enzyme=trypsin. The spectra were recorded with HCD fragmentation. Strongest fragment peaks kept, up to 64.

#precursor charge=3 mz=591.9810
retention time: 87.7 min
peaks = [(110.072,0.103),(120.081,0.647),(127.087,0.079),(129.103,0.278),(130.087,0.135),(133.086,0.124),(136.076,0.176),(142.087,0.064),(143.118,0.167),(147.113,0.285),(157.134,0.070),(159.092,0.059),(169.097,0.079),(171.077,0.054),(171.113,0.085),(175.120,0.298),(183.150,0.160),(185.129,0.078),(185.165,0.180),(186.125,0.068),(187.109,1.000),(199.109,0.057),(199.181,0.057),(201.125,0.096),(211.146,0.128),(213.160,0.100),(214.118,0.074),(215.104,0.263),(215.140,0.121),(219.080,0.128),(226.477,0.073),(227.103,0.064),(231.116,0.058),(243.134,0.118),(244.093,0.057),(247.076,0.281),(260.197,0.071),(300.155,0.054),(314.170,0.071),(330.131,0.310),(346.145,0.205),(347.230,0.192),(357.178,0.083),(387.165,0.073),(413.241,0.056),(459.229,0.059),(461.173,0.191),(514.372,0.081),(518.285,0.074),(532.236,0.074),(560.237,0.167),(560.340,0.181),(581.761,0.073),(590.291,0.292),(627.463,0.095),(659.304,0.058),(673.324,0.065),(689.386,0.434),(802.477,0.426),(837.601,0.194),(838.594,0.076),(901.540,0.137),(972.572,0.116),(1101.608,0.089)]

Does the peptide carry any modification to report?
Modifications to report: none.

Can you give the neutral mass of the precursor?
In daltons, 1772.921, from (m/z − 1.00728) × 3.

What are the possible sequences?
DVDMVIEAVIENVSLK [confident, 99%]

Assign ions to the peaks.
147.113 = y1, 260.197 = y2, 347.230 = y3, 560.340 = y5, 689.386 = y6, 802.477 = y7, 901.540 = y8, 972.572 = y9, 1101.608 = y10, 215.104 = b2, 330.131 = b3, 461.173 = b4, 560.237 = b5, 673.324 = b6, 129.103 = y1-H2O, 130.087 = y1-NH3, 215.140 = y4-NH3^2, 187.109 = a2, 143.118 = internal AV-CO, 171.113 = internal AV, 185.165 = internal VI-CO, 186.125 = internal NV-CO, 201.125 = internal SL, 213.160 = internal VI, 214.118 = internal NV, 219.080 = internal DM-CO, 231.116 = internal MV, 243.134 = internal IE, 244.093 = internal EN, 247.076 = internal DM, 300.155 = internal EAV, 314.170 = internal IEA, 346.145 = internal VDM, 357.178 = internal IEN, 413.241 = internal VIEA, 459.229 = internal DMVI

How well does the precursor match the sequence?
theoretical_mz=591.9816; error=-1.0 ppm.

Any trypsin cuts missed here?
Zero missed sites.

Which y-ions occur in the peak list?
y1, y2, y3, y5, y6, y7, y8, y9 and y10.

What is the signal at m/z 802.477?
The peak at m/z 802.477 belongs to y7, i.e. the last 7 residues (IENVSLK), charge 1+.